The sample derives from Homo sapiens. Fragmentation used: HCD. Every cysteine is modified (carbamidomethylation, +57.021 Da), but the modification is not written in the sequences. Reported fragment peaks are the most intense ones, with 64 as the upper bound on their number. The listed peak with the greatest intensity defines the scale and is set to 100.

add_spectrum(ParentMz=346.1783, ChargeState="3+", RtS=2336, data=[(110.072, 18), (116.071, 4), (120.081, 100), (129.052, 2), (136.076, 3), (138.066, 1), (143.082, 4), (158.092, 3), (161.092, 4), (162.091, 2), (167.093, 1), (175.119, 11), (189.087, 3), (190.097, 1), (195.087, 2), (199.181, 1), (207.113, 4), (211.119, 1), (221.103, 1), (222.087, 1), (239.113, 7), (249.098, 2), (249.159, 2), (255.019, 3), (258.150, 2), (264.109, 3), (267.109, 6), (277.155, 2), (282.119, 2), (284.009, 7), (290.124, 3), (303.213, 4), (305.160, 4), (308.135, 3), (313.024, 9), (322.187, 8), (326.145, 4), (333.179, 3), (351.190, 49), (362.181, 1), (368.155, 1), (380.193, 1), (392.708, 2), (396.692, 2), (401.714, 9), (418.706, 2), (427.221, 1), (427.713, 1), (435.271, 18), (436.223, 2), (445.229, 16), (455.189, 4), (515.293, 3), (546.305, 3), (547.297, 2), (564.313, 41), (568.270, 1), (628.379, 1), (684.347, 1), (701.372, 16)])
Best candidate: FSTHEIFR (99%)
Bond coverage: 7 of 7 | Measured neutral mass: 1035.513 Da | Order not shown by the fragments: none
Peak assignments: immonium H = 110.072 | immonium F = 120.081 | y1-NH3 = 158.092 | internal ST-CO = 161.092 | y1 = 175.119 | internal ST = 189.087 | a2 = 207.113 | internal TH-CO = 211.119 | internal TH-H2O = 221.103 | internal TH = 239.113 | internal HE-H2O = 249.098 | internal HE = 267.109 | y2-NH3 = 305.160 | internal STH-H2O = 308.135 | y2 = 322.187 | internal STH = 326.145 | y5²⁺ = 351.190 | internal HEI-H2O = 362.181 | internal THE = 368.155 | internal HEI = 380.193 | y6-H2O²⁺ = 392.708 | y6²⁺ = 401.714 | y3 = 435.271 | y7-H2O²⁺ = 436.223 | y7²⁺ = 445.229 | internal STHE = 455.189 | y4-H2O = 546.305 | y4 = 564.313 | y5-NH3 = 684.347 | y5 = 701.372